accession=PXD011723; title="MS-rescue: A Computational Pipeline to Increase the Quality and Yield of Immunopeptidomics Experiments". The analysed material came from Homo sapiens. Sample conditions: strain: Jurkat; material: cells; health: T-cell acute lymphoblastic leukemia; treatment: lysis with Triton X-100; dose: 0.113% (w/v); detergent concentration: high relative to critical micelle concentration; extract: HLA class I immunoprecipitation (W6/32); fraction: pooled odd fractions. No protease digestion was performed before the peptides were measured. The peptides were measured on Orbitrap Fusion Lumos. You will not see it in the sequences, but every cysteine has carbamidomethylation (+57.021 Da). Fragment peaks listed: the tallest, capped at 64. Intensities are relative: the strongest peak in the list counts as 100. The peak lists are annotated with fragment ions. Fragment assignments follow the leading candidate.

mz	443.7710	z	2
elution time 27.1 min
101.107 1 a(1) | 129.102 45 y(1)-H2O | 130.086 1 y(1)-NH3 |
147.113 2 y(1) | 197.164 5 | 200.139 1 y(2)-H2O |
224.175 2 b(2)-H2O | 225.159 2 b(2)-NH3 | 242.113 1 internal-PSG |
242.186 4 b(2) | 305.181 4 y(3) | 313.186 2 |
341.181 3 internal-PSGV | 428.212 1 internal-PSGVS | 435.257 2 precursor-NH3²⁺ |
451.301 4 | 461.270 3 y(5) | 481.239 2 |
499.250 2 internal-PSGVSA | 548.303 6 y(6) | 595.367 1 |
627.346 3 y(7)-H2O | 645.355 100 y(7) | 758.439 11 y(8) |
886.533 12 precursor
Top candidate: KLPSGVSAK
Conf.: firm
Modified residues: none
Mass error: -1.0 ppm
Intensity explained: 94%
From protein: RRP12-like protein (RRP12, Q5JTH9)
Species: Homo sapiens
Measured neutral mass: 885.527 Da